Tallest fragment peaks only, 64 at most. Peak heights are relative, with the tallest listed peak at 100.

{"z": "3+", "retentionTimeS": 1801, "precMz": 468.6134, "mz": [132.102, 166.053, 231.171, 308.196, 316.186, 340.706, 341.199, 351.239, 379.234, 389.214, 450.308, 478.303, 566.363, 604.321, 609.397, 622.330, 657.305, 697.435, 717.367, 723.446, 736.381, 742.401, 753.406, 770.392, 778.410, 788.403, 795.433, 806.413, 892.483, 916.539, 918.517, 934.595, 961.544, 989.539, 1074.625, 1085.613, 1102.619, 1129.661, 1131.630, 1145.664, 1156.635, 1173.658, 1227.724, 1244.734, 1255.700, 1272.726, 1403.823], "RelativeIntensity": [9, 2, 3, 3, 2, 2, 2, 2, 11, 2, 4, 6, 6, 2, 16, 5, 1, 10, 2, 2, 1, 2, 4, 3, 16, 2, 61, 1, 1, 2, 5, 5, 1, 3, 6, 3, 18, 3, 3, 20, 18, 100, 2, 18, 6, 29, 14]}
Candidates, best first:
* RPRRNDPPLAVL (0.99)
PTMs: none | Calculated monoisotopic mass: 1402.8157 Da | Precursor error: +1.9 ppm | Matched intensity: 85% | Bonds covered: 8 of 11 | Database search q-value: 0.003 | Neutral mass: 1402.818 Da | Order not shown by the fragments: R1-R4
Peak annotations:
b10	1173.658
b6	795.433
b11	1272.726
a10	1145.664
b9	1102.619
b10-NH3	1156.635
a11	1244.734
b6-NH3	778.410
y6	609.397
precursor	1403.823
internal PPLA	379.234
y1	132.102
a9	1074.625
internal PPLAV	478.303
b11-NH3	1255.700
b4	566.363
y2	231.171
b8	989.539
internal PPL	308.196
b6-H2O++	389.214
b5++	340.706
internal PRRNDP	736.381
a8	961.544
b7	892.483

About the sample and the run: The material is from Homo sapiens. Experimental condition: strain: C1R.B*07:02; material: B-lymphoblastoid cells; genotype: transfected with HLA-B*07:02; treatment: uninfected; extract: HLA class I peptides immunopurified with W6/32 antibody; fraction: pool 9. The peptides under study were measured in the absence of a protease digestion step. Instrument of acquisition: Q Exactive.